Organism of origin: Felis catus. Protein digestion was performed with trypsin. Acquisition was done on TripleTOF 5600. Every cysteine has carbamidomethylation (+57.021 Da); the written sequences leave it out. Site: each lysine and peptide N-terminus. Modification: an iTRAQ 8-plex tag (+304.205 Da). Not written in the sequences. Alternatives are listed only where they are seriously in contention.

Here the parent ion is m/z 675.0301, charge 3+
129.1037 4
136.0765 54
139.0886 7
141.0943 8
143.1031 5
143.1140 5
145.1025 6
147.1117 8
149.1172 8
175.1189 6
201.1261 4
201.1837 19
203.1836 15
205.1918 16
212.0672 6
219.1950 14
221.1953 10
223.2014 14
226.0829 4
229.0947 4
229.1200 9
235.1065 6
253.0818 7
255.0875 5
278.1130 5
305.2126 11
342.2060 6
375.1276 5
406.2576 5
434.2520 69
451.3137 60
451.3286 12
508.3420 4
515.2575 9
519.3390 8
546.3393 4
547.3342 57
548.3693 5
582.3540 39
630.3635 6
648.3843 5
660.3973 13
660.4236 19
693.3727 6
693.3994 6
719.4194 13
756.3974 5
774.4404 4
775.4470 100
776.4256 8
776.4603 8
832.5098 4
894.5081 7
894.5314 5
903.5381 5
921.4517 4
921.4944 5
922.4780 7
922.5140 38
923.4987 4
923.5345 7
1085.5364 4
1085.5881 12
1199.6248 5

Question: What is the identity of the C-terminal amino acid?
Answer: Lysine, written K.

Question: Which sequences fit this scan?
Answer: EIIDFYNNQMK
Probability correct: 99%

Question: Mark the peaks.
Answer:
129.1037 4 ?
136.0765 54 imm. Y
139.0886 7 ?
141.0943 8 ?
143.1031 5 ?
143.1140 5 ?
145.1025 6 ?
147.1117 8 ?
149.1172 8 ?
175.1189 6 ?
201.1261 4 ?
201.1837 19 ?
203.1836 15 ?
205.1918 16 ?
212.0672 6 ?
219.1950 14 ?
221.1953 10 ?
223.2014 14 ?
226.0829 4 ?
229.0947 4 ?
229.1200 9 ?
235.1065 6 ?
253.0818 7 ?
255.0875 5 ?
278.1130 5 internal YN
305.2126 11 cleaved tag
342.2060 6 ?
375.1276 5 ?
406.2576 5 a1
434.2520 69 b1
451.3137 60 y1
451.3286 12 ?
508.3420 4 ?
515.2575 9 ?
519.3390 8 a2
546.3393 4 ?
547.3342 57 b2
548.3693 5 ?
582.3540 39 y2
630.3635 6 ?
648.3843 5 ?
660.3973 13 ?
660.4236 19 b3
693.3727 6 ?
693.3994 6 y3-NH3
719.4194 13 ?
756.3974 5 ?
774.4404 4 ?
775.4470 100 b4
776.4256 8 ?
776.4603 8 ?
832.5098 4 ?
894.5081 7 ?
894.5314 5 ?
903.5381 5 ?
921.4517 4 ?
921.4944 5 y5-NH3
922.4780 7 ?
922.5140 38 b5
923.4987 4 ?
923.5345 7 ?
1085.5364 4 ?
1085.5881 12 b6
1199.6248 5 b7

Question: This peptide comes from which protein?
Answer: P-type domain-containing protein (SI, A0ABI7WVT0), residues 1379 to 1389.

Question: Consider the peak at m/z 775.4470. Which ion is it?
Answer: m/z 775.4470 is labelled b4, which refers to the first 4 residues (EIID), charge 1+.

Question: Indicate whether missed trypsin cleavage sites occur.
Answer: No, none.

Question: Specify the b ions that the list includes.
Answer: b1, b2, b3, b4, b5, b6 and b7.